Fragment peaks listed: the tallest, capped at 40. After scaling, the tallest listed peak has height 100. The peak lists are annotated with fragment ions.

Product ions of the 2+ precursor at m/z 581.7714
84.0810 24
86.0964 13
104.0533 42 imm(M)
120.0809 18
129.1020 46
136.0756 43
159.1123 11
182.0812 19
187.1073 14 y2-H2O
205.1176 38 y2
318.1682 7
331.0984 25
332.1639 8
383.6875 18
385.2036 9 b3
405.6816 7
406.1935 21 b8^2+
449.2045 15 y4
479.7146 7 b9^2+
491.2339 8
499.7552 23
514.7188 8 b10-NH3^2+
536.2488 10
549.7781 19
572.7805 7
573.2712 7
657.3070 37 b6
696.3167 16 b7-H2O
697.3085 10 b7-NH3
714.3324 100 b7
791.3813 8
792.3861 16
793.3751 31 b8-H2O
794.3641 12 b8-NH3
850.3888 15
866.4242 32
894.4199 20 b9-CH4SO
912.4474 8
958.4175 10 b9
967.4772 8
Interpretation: MPRTGNGPM[+15.9949]SV
P(correct): 0.99
Mods: oxidation on M9
Chemical formula: C46H79N15O16S2
Mass error: +1.0 ppm
Intensity explained: 49%
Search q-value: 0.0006
Protein: Double-stranded RNA-binding protein Staufen homolog 1 (STAU1, O95793)
Taxon: Homo sapiens
Measured neutral mass: 1161.528 Da

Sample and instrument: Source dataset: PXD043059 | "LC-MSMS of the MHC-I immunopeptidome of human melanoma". Taxonomy: Homo sapiens. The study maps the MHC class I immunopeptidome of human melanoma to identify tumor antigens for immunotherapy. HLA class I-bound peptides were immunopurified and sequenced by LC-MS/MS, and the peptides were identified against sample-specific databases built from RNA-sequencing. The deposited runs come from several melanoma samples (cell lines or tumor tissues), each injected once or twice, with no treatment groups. Sample details: extract: MHC class I immunoprecipitated peptides. The peptides were analyzed without enzymatic digestion. Acquired on orbitrap.